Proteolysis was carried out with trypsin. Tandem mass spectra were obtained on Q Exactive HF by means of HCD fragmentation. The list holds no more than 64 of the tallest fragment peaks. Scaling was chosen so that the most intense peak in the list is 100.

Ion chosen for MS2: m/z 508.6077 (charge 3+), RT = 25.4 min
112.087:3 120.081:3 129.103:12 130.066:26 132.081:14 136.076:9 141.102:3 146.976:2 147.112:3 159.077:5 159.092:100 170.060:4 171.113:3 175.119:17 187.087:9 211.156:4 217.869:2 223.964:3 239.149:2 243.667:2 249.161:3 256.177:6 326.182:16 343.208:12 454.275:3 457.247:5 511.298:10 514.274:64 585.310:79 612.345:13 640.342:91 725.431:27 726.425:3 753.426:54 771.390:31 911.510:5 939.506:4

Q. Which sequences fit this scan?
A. {"RIPSGELWAGNPAR": 0.99}

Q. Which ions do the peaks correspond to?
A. Imm-R-NH3 112.087 | Imm-W 159.092 | y1 175.119 | y3-NH3 326.182 | y3 343.208 | b4 454.275 | y4 457.247 | b5 511.298 | y5 514.274 | y6 585.310 | a6 612.345 | b6 640.342 | a7 725.431 | b7 753.426 | y7 771.390 | a8 911.510 | b8 939.506